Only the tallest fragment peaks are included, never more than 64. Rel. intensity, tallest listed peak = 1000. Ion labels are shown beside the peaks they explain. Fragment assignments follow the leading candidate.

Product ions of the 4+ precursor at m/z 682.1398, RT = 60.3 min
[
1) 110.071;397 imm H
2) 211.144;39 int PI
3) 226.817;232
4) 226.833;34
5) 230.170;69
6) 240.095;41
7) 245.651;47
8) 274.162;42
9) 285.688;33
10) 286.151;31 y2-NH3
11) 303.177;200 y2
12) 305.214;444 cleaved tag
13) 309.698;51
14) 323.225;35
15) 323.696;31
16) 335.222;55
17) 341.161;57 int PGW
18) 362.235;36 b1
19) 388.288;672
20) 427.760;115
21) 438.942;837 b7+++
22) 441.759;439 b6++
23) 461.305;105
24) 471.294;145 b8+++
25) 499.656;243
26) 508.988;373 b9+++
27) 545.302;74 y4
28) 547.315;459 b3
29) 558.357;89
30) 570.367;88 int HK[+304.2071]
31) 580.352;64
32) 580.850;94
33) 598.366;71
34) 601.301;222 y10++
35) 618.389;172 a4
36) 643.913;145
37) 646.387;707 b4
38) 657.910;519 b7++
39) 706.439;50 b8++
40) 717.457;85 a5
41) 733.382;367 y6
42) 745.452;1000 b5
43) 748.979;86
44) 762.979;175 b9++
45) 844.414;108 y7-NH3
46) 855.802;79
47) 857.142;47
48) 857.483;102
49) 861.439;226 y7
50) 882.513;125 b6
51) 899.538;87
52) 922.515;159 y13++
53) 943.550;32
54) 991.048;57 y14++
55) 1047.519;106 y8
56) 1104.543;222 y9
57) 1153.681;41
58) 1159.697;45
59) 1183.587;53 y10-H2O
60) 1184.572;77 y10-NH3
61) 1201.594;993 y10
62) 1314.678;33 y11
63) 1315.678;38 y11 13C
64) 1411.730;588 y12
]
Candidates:
  [+304.2071]-GQGVVHK[+304.2071]PIPGWQSTLEQR [firm]
Elemental formula: C110[13C]14H199N31[15N]4O33
Intensity explained: 78%
Cleavages seen: 14 of 18
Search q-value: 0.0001

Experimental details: Cleavage enzyme: trypsin. Source instrument: Orbitrap Fusion Lumos.